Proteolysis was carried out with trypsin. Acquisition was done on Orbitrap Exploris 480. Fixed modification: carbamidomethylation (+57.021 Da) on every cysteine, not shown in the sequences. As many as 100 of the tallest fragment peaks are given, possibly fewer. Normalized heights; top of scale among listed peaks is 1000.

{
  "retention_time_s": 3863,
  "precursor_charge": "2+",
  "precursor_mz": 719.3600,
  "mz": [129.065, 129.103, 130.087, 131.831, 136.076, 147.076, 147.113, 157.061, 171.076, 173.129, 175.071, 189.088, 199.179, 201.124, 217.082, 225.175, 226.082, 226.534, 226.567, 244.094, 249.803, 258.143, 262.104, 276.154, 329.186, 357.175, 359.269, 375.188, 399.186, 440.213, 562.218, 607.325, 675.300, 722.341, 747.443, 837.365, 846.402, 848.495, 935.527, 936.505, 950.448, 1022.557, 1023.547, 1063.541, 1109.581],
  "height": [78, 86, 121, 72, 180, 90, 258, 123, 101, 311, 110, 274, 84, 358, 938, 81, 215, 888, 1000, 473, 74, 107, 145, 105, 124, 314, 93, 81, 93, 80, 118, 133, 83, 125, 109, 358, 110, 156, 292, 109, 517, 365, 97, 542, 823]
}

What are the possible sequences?
  SSSILIDDSMIEK: 99%

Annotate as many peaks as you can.
  129.103 y1-H2O
  130.087 y1-NH3
  147.076 a2
  147.113 y1
  157.061 b2-H2O
  175.071 b2
  244.094 b3-H2O
  258.143 y2-H2O
  262.104 b3
  276.154 y2
  357.175 b4-H2O
  375.188 b4
  722.341 y6
  837.365 y7
  950.448 y8
  1063.541 y9
Probable co-eluting peptide: TDISSSTTWTLVK (2+, m/z 719.87): b2 217.082, y6 747.443, y8 935.527, y9 1022.557, y10 1109.581